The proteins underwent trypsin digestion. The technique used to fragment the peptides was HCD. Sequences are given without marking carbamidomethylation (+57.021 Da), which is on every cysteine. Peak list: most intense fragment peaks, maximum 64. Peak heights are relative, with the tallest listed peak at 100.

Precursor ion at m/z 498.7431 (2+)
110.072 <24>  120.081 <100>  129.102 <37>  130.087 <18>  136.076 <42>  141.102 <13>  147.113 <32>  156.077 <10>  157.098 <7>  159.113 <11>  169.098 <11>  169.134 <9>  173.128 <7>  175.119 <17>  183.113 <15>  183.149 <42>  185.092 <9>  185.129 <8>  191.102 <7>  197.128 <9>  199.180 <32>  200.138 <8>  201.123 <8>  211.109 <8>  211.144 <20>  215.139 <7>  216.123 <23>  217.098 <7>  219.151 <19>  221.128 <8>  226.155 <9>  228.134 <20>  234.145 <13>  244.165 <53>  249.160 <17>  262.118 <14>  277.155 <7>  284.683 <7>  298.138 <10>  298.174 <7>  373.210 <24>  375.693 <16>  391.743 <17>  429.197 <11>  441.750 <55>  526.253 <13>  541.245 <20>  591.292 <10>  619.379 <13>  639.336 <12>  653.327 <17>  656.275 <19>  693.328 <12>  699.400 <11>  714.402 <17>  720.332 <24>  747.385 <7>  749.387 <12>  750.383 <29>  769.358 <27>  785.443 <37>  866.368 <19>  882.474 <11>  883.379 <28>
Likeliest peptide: LNLDCFSK 0.99
Modified residues: only the fixed ones
Calculated mass: 995.4746 Da
Precursor error: -3.0 ppm
Backbone bonds with an ion: 5 of 7
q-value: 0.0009
Measured neutral mass: 995.472 Da
Order not shown by the fragments: L1-N2, C5-F6
Peak identities:
120.081: imm. F
129.102: y1-H2O
147.113: y1
769.358: y6
541.245: y4
228.134: b2
866.368: y7-NH3
656.275: y5
130.087: y1-NH3
262.118: y4-H2O²⁺
234.145: y2
211.109: b2-NH3
200.138: a2